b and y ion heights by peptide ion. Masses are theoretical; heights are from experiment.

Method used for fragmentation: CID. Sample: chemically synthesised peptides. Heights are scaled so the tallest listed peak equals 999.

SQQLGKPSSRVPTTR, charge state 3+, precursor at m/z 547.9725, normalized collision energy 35
175.119 9 y1
189.111 1 y3^2
216.098 121 b2
237.637 2 y4^2
276.167 1 y2
287.171 1 y5^2
321.682 1 b6^2
344.156 98 b3
365.222 4 y6^2
370.208 4 b7^2
377.214 3 y3
408.738 15 y7^2
452.254 13 y8^2
457.241 60 b4
474.267 49 y4
500.780 254 y9^2
514.262 40 b5
535.291 34 b10^2
564.828 85 y10^2
573.336 24 y5
584.825 35 b11^2
593.339 810 y11^2
633.352 7 b12^2
642.357 22 b6
649.881 383 y12^2
683.875 6 b13^2
713.910 999 y13^2
729.437 3 y6
734.399 26 b14^2
739.410 6 b7
816.469 1 y7
826.442 6 b8
903.501 1 y8
913.474 1 b9
1000.553 2 y9
1168.643 1 b11

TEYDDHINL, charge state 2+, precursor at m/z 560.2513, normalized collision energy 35
231.098 393 b2
246.145 41 y2
359.229 32 y3
394.161 53 b3
437.682 7 b7^2
445.206 54 y7^2
494.704 271 b8^2
496.288 46 y4
509.188 54 b4
509.727 54 y8^2
611.315 65 y5
624.215 9 b5
726.342 160 y6
761.274 30 b6
874.358 126 b7
889.405 999 y7
988.401 68 b8
1018.448 12 y8

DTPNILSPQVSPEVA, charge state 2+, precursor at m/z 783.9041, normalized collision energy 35
314.135 16 b3
318.166 6 y3
415.219 84 y4
428.178 16 b4
502.251 208 y5
541.262 138 b5
601.319 29 y6
654.346 599 b6
729.378 77 y7
741.378 510 b7
826.430 723 y8
838.430 17 b8
913.463 999 y9
966.489 41 b9
1026.547 173 y10
1065.557 320 b10
1139.631 17 y11
1152.589 100 b11
1249.642 4 b12
1253.674 22 y12
1350.726 9 y13
1378.685 24 b13
1451.774 2 y14

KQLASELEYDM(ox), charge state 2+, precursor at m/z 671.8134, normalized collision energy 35
257.161 14 b2
281.080 305 y2
329.182 2 b6^2
370.245 97 b3
385.724 2 b7^2
441.282 254 b4
444.144 673 y3
450.245 6 b8^2
528.314 150 b5
531.777 6 b9^2
573.186 290 y4
589.290 82 b10^2
657.357 291 b6
686.270 248 y5
770.441 587 b7
815.313 141 y6
899.483 999 b8
902.345 335 y7
973.382 189 y8
1062.547 651 b9
1086.466 101 y9
1177.573 442 b10
1214.525 6 y10

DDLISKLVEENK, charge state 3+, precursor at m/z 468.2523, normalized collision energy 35
147.113 7 y1
195.603 1 y3^2
231.061 99 b2
260.124 17 y4^2
261.156 18 y2
309.658 41 y5^2
336.682 29 b6^2
344.145 148 b3
366.200 22 y6^2
390.198 40 y3
393.224 54 b7^2
430.248 72 y7^2
442.758 98 b8^2
457.229 160 b4
473.764 220 y8^2
507.279 6 b9^2
519.241 181 y4
530.306 999 y9^2
544.261 10 b5
571.801 24 b10^2
586.848 457 y10^2
618.309 79 y5
628.822 12 b11^2
644.361 51 y11^2
672.356 17 b6
731.393 66 y6
785.440 39 b7
859.488 1 y7
884.509 5 b8
946.520 1 y8
1142.594 1 b10

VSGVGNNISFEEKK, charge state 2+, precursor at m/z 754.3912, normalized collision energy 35
244.129 40 b3
275.208 105 y2
343.198 66 b4
400.219 37 b5
404.250 91 y3
440.742 2 y7^2
514.262 32 b6
533.293 146 y4
583.296 158 y10^2
628.305 62 b7
632.830 165 y11^2
661.341 999 y12^2
680.361 192 y5
681.338 52 b13^2
704.857 884 y13^2
741.389 116 b8
767.393 601 y6
828.421 28 b9
880.477 208 y7
975.489 40 b10
994.520 194 y8
1104.532 72 b11
1108.563 200 y9
1165.585 917 y10
1233.575 161 b12
1264.653 11 y11
1321.675 66 y12
1361.670 79 b13
1408.707 11 y13

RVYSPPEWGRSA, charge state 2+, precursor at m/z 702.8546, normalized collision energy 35
256.177 30 b2
333.188 6 y3
353.169 5 y6^2
390.210 42 y4
415.214 12 b7^2
419.240 37 b3
450.222 57 y8^2
506.272 261 b4
508.253 7 b8^2
536.764 11 b9^2
575.270 23 y10^2
576.289 999 y5
603.325 27 b5
614.815 443 b10^2
624.804 54 y11^2
658.331 416 b11^2
802.384 60 y7
829.420 977 b7
899.437 214 y8
986.469 66 y9
1015.500 154 b8
1072.521 122 b9
1149.532 106 y10
1248.601 169 y11

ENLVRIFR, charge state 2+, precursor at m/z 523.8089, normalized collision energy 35
175.119 135 y1
244.093 62 b2
296.190 17 y4^2
322.187 103 y2
345.724 31 y5^2
357.177 36 b3
363.219 7 b6^2
402.266 912 y6^2
435.271 159 y3
456.245 37 b4
459.288 999 y7^2
591.373 34 y4
612.346 76 b5
690.441 39 y5
725.430 33 b6
803.525 225 y6
872.499 248 b7
917.568 34 y7

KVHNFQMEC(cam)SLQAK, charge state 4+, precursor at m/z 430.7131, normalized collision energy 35
147.113 63 y1
183.118 27 b3^2
209.452 32 b5^3
218.150 81 y2
228.171 22 b2
230.150 65 y4^2
240.140 24 b4^2
252.138 12 b6^3
273.666 107 y5^2
313.674 26 b5^2
338.832 404 b8^3
346.208 535 y3
353.681 287 y6^2
365.230 69 b3
377.703 160 b6^2
392.176 999 b9^3
421.187 870 b10^3
443.224 573 b7^2
459.293 676 y4
479.272 42 b4
483.723 28 y8^2
498.227 103 y12^3
501.567 131 b12^3
507.745 541 b8^2
525.247 158 b13^3
531.250 99 y13^3
546.325 799 y5
587.760 303 b9^2
621.286 9 y10^2
626.341 15 b5
631.276 581 b10^2
678.308 13 y11^2
687.818 47 b11^2
706.355 223 y6
746.837 4 y12^2
751.848 33 b12^2
754.399 7 b6
835.398 8 y7